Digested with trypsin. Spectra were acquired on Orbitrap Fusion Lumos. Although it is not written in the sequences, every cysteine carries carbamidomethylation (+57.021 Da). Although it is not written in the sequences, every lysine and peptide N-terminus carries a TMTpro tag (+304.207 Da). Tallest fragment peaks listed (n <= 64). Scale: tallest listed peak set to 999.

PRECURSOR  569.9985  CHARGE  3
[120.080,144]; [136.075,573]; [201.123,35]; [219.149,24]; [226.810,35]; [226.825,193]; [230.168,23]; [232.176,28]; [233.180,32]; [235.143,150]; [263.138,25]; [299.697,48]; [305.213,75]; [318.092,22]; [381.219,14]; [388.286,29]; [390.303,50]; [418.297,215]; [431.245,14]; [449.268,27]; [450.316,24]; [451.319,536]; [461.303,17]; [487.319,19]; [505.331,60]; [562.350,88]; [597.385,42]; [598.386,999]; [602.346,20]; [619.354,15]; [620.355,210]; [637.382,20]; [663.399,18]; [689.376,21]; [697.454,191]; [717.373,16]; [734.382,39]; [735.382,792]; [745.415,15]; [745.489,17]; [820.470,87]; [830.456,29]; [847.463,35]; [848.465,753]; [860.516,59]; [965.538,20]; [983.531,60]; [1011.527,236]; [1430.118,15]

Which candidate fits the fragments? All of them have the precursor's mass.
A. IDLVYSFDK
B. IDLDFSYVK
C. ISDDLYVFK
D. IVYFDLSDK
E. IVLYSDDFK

Selected: C, ISDDLYVFK.

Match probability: 99%
Fragment annotation: 120.08 imm. F, 136.08 imm. Y, 235.14 internal YV-CO, 263.14 internal YV, 299.70 y2 2+, 305.21 whole tag, 318.09 internal SDD, 390.30 a1, 418.30 b1, 451.32 y1, 487.32 b2-H2O, 505.33 b2, 598.39 y2, 602.35 b3-H2O, 620.36 b3, 697.45 y3, 717.37 b4-H2O, 735.38 b4, 820.47 a5, 830.46 b5-H2O, 848.47 b5, 860.52 y4, 983.53 a6, 1011.53 b6